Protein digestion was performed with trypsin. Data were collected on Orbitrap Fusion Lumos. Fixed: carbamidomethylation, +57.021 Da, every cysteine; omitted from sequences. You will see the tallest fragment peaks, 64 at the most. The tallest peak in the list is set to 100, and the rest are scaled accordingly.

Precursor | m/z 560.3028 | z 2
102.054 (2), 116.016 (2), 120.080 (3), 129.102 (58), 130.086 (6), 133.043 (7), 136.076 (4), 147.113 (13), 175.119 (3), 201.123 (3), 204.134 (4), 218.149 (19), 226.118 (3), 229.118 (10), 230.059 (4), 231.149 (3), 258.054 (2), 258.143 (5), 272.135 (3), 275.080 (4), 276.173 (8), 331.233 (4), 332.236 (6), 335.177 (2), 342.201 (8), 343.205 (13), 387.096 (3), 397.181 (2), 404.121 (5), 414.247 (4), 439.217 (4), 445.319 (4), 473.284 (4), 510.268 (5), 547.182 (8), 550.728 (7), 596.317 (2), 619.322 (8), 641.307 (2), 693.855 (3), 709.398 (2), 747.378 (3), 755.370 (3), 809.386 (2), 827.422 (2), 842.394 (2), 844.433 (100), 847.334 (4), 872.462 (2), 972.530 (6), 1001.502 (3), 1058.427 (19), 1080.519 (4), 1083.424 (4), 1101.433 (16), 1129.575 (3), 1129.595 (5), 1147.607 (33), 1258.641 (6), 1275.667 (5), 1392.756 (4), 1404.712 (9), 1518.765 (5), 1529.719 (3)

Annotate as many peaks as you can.
y1 +K (147.113), y2 +G (204.134), y3 +M (335.177), y6 +GNI (619.322), y7 +Q (747.378), y8 +P (844.433), y9 +K (972.530), b2 +FK (276.173), y1-H2O (129.102), y1-NH3 (130.086), int(PQGN) (397.181), int(PQGNI) (510.268), int(PQGNIM) (641.307), F immonium (120.080)

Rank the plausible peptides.
FKPQGNIMGK [99%]

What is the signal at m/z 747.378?
m/z: 747.378 | Ion: y7 | Description: the last 7 residues (QGNIMGK), charge 1+